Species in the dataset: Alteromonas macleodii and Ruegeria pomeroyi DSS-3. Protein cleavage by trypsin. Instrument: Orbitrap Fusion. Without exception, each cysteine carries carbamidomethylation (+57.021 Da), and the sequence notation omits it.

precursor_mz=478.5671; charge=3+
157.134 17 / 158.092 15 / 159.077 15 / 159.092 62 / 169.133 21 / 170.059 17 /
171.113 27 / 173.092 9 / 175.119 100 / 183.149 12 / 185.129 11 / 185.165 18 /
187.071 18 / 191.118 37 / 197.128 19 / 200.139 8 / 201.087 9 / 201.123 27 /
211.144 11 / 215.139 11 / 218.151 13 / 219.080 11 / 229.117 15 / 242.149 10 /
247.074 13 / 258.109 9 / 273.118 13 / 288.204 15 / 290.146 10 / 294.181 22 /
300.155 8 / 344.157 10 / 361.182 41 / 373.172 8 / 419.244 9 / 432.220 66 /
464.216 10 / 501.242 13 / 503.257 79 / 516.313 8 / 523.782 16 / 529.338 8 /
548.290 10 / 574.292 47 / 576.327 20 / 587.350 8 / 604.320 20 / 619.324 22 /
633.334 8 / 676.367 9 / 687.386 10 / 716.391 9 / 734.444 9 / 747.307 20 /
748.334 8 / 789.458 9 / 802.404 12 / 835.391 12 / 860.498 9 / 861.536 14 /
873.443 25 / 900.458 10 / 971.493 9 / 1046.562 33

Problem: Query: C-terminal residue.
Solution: Arginine, symbol R.

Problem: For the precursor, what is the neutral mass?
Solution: 1432.679 Da = 3 × (m/z − 1.00728).

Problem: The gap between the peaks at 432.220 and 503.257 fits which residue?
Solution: The interval measures 71.037 and matches alanine (A), residue mass 71.037.

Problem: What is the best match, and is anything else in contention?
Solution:
  MDWKADIAAAADR	0.99

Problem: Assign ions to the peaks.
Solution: internal IA-CO at 157.134 | y1-NH3 at 158.092 | internal AD-CO at 159.077 | imm. W at 159.092 | y1 at 175.119 | internal IA at 185.129 | internal AD at 187.071 | internal KA at 200.139 | internal DI-CO at 201.123 | a2 at 219.080 | internal DI at 229.117 | b2 at 247.074 | internal AAD at 258.109 | y2-NH3 at 273.118 | y2 at 290.146 | internal ADI at 300.155 | y3-NH3 at 344.157 | y3 at 361.182 | y4 at 432.220 | internal DWKA at 501.242 | y5 at 503.257 | y6 at 574.292 | b6 at 747.307 | y8 at 802.404 | y9 at 873.443